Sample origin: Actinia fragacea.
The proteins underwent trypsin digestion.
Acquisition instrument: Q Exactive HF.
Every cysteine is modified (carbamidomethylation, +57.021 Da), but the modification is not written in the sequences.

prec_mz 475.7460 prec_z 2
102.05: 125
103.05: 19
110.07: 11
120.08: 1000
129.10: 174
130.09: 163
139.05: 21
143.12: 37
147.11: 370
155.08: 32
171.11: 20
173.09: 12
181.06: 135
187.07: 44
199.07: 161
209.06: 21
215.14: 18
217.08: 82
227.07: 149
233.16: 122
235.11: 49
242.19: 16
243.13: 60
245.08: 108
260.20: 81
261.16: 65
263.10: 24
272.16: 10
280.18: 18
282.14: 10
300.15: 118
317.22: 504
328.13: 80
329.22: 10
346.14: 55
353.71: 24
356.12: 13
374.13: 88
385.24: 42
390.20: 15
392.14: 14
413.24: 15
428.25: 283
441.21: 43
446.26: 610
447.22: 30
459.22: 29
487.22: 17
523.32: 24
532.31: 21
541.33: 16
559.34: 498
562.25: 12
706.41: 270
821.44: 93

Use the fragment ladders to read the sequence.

The neutral mass calculated from the precursor m/z 475.7460 and charge 2+ is 949.477 Da.

y series (read from the C-terminus; start 19.018, water plus a proton):
y1 147.11: +128.09 = K
y2 260.20: +113.09 = L/I
y3 317.22: +57.02 = G
y4 446.26: +129.04 = E
y5 559.34: +113.08 = L/I
y6 706.41: +147.07 = F
y7 821.44: +115.03 = D
MH+ minus the last y ion: 129.04 = E

Beginning at a proton (1.007), read the b ions from the N-terminus:
b2 245.08: +244.07 = possibly D + E, or M(+15.99) + P (order not shown)
b3 392.14: +147.06 = F

The peptide that matches is EDFLEGLK, with a calculated mass of 949.476 Da. The mass differences alone cannot distinguish L from I.

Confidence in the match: firm
Ions assigned:
| m/z | ion |
|---|---|
| 102.05 | a1 |
| 120.08 | imm F |
| 129.10 | y1-H2O |
| 130.09 | y1-NH3 |
| 143.12 | internal GL-CO |
| 147.11 | y1 |
| 171.11 | internal GL |
| 187.07 | internal EG |
| 215.14 | internal LE-CO |
| 217.08 | a2 |
| 227.07 | b2-H2O |
| 233.16 | internal FL-CO |
| 235.11 | internal DF-CO |
| 242.19 | y2-H2O |
| 243.13 | internal LE |
| 245.08 | b2 |
| 260.20 | y2 |
| 261.16 | internal FL |
| 263.10 | internal DF |
| 280.18 | y5^2 |
| 282.14 | internal LEG-H2O |
| 300.15 | internal LEG |
| 317.22 | y3 |
| 353.71 | y6^2 |
| 374.13 | b3-H2O |
| 390.20 | internal FLE |
| 392.14 | b3 |
| 413.24 | internal LEGL |
| 428.25 | y4-H2O |
| 446.26 | y4 |
| 447.22 | internal FLEG |
| 487.22 | b4-H2O |
| 541.33 | y5-H2O |
| 559.34 | y5 |
| 706.41 | y6 |
| 821.44 | y7 |